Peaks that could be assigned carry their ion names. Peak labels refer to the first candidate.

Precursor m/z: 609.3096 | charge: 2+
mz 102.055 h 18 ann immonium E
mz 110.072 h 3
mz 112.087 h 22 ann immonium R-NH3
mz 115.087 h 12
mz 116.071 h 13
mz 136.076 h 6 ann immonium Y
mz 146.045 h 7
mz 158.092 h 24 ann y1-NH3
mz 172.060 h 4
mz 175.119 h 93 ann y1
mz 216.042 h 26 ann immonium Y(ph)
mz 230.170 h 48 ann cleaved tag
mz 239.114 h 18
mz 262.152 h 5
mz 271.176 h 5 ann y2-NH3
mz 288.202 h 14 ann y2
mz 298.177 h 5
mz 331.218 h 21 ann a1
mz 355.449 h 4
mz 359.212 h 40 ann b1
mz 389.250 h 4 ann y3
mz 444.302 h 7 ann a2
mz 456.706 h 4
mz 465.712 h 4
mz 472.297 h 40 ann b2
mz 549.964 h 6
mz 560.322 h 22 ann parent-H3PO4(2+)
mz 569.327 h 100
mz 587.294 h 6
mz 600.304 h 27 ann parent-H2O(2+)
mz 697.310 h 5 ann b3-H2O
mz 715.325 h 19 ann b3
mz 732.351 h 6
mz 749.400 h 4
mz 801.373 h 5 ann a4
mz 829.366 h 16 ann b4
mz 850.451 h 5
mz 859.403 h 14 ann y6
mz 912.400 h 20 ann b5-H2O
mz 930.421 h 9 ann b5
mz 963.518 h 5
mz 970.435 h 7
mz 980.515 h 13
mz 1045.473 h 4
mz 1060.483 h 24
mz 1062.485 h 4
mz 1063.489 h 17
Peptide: [TMT6plex]-EIY[Phospho]NTIR [50%]; else [TMT6plex]-ELY[Phospho]NTIR [50%]
The I/L forms fit the peaks equally well.
Measured neutral mass: 1216.605 Da

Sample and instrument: The origin of the sample is Homo sapiens. Experimental condition: material: epithelial cells; health: HER2-positive breast cancer; extract: phosphotyrosine immunoprecipitation and IMAC phosphopeptide enrichment. The enzyme used for digestion was trypsin. Spectra from Q Exactive, fragmentation method HCD.